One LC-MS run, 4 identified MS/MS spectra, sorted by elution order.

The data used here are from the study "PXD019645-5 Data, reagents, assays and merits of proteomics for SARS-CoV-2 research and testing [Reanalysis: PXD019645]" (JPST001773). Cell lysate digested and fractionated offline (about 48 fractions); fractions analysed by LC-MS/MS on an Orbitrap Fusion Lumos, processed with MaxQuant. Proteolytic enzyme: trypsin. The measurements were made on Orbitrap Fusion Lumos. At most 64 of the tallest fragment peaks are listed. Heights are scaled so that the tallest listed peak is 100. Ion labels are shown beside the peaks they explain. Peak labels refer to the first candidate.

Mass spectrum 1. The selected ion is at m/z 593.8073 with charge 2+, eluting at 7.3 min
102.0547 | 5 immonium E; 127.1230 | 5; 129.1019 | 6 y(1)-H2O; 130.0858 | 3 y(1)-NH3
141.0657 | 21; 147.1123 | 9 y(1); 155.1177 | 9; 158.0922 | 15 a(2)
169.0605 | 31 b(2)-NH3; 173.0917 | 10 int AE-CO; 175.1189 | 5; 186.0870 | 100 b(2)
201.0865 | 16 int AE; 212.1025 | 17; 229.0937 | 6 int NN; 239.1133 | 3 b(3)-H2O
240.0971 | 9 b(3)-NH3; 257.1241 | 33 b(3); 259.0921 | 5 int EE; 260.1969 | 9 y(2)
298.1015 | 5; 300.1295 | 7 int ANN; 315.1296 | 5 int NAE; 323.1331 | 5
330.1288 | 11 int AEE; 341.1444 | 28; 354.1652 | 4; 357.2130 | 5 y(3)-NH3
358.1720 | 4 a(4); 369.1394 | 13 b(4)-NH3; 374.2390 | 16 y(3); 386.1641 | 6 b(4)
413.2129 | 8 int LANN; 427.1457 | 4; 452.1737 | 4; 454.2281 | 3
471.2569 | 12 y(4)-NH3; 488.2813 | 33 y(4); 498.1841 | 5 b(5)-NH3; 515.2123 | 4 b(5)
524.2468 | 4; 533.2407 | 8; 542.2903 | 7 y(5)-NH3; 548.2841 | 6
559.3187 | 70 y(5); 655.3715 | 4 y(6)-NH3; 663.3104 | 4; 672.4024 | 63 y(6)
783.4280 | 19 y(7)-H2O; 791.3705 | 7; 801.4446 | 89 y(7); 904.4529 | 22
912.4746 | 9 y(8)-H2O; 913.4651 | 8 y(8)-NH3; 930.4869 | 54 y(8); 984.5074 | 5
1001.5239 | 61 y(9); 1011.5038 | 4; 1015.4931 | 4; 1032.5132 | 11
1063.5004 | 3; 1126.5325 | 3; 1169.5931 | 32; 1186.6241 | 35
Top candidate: ANAEELANNLK
Confidence: 99%
Monoisotopic mass: 1185.5990 Da
Mass error: +0.9 ppm
Order not shown by the fragments: A1-N2

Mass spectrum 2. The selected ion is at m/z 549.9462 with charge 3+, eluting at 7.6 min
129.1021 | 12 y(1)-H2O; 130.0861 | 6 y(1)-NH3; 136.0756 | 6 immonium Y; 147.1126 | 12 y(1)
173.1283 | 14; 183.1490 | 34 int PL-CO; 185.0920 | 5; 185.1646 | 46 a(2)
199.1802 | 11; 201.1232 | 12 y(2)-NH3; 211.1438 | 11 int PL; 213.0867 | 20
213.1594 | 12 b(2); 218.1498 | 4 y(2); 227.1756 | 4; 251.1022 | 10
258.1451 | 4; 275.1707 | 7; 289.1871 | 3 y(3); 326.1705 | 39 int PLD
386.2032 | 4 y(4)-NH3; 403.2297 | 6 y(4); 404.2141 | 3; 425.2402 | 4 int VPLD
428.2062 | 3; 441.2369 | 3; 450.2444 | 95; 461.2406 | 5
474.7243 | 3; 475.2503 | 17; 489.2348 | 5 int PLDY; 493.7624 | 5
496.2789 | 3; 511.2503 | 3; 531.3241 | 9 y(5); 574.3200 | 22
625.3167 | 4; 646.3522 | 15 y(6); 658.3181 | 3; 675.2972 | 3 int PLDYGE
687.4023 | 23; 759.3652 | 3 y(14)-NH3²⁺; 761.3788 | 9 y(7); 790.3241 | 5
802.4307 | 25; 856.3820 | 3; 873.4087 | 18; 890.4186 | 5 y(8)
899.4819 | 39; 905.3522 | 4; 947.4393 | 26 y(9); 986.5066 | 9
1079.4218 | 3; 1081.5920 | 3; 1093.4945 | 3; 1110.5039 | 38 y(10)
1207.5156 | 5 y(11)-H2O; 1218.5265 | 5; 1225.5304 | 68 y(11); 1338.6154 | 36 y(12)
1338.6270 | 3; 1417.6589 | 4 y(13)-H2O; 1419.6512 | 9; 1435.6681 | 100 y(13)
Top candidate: LVPLDYGEDDKNAAK
Confidence: 99%
Monoisotopic mass: 1646.8152 Da
Mass error: +1.0 ppm
Order not shown by the fragments: L1-V2

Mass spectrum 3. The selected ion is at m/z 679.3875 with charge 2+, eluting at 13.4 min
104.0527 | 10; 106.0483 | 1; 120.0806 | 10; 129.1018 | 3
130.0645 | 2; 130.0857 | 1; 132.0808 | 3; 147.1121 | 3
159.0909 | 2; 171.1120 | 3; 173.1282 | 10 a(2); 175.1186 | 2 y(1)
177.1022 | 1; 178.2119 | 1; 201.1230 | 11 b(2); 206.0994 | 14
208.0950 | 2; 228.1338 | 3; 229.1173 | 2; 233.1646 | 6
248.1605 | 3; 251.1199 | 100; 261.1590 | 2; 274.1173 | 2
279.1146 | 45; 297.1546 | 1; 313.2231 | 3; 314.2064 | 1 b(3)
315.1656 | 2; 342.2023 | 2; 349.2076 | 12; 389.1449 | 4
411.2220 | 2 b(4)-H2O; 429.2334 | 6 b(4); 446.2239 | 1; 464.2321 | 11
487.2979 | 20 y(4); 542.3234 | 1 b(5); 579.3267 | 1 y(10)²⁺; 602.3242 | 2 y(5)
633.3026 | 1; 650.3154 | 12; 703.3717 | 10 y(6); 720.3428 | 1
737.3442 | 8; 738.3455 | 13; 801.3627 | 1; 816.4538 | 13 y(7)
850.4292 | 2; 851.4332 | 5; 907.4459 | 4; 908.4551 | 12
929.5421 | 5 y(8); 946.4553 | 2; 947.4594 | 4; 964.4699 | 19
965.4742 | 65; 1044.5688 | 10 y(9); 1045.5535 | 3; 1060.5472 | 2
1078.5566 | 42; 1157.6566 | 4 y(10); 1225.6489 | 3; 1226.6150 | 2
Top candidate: SLLDILTDPSKR
Confidence: 99%
Monoisotopic mass: 1356.7613 Da
Mass error: -0.6 ppm
Order not shown by the fragments: S1-L2, P9-K11

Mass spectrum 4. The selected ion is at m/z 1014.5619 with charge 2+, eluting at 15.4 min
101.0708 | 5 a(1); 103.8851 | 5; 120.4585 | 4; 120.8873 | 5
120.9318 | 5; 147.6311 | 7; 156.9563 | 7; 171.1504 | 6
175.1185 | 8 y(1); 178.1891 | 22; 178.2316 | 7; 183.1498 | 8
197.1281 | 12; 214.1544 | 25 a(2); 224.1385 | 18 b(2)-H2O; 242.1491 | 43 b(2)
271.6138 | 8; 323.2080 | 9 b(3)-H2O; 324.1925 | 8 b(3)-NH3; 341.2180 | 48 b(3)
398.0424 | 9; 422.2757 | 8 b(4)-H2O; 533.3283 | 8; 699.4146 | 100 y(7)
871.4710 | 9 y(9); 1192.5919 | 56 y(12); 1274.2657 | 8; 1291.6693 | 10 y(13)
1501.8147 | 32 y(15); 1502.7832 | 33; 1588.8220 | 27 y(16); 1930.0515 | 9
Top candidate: QLVVSPLVSFSGDGPIASVR
Confidence: 90%
Monoisotopic mass: 2027.1051 Da
Mass error: +2.0 ppm
Order not shown by the fragments: Q1-L2, P6-L7, S9-S11, G12-D13, G14-V19